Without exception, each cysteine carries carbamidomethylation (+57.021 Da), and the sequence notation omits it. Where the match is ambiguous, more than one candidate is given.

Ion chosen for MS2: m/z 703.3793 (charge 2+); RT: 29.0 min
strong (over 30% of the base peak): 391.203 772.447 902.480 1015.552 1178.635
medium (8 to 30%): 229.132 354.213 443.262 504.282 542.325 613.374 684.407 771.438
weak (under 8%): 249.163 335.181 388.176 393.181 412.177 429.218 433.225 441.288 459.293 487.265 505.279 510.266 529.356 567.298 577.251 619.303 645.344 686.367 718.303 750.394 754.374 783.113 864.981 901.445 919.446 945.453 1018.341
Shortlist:
1) NIYLMSAAVAQPK (prob. 0.99)
PTMs: none
Calculated monoisotopic mass: 1404.7435 Da
Precursor mass error: +0.4 ppm
Intensity explained: 65%
Bond coverage: 8 of 12
Observed mass: 1404.744 Da
Annotation:
902.480,y9
1015.552,y10
1178.635,y11
391.203,b3
771.438,y8
443.262,y4
504.282,b4
613.374,y6
684.407,y7
542.325,y5
354.213,y3-H2O

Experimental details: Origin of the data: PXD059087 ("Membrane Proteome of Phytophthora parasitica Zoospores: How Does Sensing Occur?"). Species of origin: Phytophthora nicotianae. The sample: material: zoospore cell body membrane fraction; time: zoospore stage; medium: V8 liquid medium, then 2% water agar for 7 days, zoospores released in water; extract: membrane-enriched (Mem-PER), SDS-PAGE gel band in-gel tryptic digest. Digest: trypsin. Acquired on timsTOF Pro.